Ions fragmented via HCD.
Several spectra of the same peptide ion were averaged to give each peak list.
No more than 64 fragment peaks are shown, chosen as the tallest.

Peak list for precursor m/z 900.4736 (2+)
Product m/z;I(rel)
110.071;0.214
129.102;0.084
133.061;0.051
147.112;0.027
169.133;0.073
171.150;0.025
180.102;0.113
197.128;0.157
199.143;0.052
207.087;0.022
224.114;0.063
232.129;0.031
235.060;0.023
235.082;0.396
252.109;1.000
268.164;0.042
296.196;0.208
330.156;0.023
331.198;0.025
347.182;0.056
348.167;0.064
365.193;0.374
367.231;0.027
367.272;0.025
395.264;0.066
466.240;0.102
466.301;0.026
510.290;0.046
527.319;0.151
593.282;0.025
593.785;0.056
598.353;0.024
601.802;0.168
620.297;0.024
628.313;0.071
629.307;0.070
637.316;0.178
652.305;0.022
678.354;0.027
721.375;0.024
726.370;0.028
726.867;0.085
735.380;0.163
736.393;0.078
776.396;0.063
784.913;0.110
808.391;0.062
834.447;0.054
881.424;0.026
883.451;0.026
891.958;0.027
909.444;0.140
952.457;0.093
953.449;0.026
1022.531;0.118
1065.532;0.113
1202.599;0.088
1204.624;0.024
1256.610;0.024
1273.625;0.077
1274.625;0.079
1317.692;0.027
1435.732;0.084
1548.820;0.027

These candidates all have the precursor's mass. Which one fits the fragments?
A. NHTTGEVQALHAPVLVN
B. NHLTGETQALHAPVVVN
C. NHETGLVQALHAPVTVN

Chosen: B (NHLTGETQALHAPVVVN). Matched b and y ions: 6 for A, 17 for B and 7 for C.

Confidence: 99%
Annotation: [(252.109, "b2"), (235.082, "b2-NH3"), (365.193, "b3"), (110.071, "Imm-H"), (296.196, "int(PVV)"), (637.316, "b12^2"), (601.802, "b11^2"), (735.380, "b14^2"), (197.128, "int(PV)"), (527.319, "y5"), (1065.532, "b10"), (784.913, "b15^2"), (466.240, "b4"), (1202.599, "b11"), (726.867, "b14-NH3^2"), (1274.625, "b12 iso1"), (1273.625, "b12"), (169.133, "int(PV-CO)"), (628.313, "b12-H2O^2"), (395.264, "int(PVVV)"), (348.167, "b3-NH3"), (776.396, "b15-NH3^2"), (224.114, "a2"), (347.182, "b3-H2O"), (834.447, "b16^2"), (199.143, "int(VV)"), (133.061, "y1"), (510.290, "y5-NH3"), (268.164, "int(APV)"), (232.129, "y2"), (726.370, "b14-H2O^2"), (891.958, "p-NH3^2"), (367.231, "int(APVV)"), (331.198, "y3"), (593.282, "b11-NH3^2"), (171.150, "int(VV-CO)"), (598.353, "y6"), (1256.610, "b12-NH3"), (652.305, "b6")]